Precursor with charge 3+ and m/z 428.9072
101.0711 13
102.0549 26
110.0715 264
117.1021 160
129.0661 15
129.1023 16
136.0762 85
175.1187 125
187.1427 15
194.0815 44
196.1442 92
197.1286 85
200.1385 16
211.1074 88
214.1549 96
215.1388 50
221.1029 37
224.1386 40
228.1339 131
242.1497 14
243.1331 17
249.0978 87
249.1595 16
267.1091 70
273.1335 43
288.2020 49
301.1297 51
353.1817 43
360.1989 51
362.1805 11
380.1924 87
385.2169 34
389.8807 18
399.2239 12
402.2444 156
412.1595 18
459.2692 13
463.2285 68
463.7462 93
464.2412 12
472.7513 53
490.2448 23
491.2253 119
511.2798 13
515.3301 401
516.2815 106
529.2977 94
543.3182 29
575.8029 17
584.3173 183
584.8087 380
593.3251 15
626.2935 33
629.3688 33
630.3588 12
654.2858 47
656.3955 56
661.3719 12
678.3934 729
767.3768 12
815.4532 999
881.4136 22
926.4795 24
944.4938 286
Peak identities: 175.1187 is y1 +R; 288.2020 is y2 +I; 402.2444 is y3 +N; 515.3301 is y4 +L; 678.3934 is y5 +Y; 815.4532 is y6 +H; 944.4938 is y7 +E; 472.7513 is y7(2+); 529.2977 is y8(2+) +I; 593.3251 is y9(2+) +Q; 228.1339 is b2 +VQ; 385.2169 is y3-NH3; 661.3719 is y5-NH3; 926.4795 is y7-H2O; 463.7462 is y7-H2O(2+); 464.2412 is y7-NH3(2+); 584.3173 is y9-H2O(2+); 584.8087 is y9-NH3(2+); 211.1074 is b2-NH3; 200.1385 is a2; 214.1549 is int QI-CO; 215.1388 is int IE-CO; 242.1497 is int QI; 243.1331 is int IE; 249.0978 is int EH-H2O; 267.1091 is int EH; 273.1335 is int HY-CO; 301.1297 is int HY; 362.1805 is int IEH-H2O; 380.1924 is int IEH; 101.0711 is immonium Q; 102.0549 is immonium E; 110.0715 is immonium H; 136.0762 is immonium Y
Leading candidate: VQIEHYLNIR 0.99
Mods: none
Formula: C58H93N17O16
Calculated mass: 1283.6986 Da
Precursor mass error: +0.9 ppm
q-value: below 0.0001
Protein match: Carboxylesterase type B domain-containing protein (SMACR_05619, A0A8S8ZQJ7)
Location: 69-78
Observed mass: 1283.700 Da
Residues the ladder does not order: none

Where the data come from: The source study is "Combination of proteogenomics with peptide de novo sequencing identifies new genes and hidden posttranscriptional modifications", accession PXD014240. Species: Sordaria macrospora. Sample conditions: strain: R19027 (wild type); genotype: wild type; genome: PRJNA391581; material: mycelium; time: 7 days; medium: BMM liquid medium; method: trypsin digestion, pH 8. Digest: trypsin.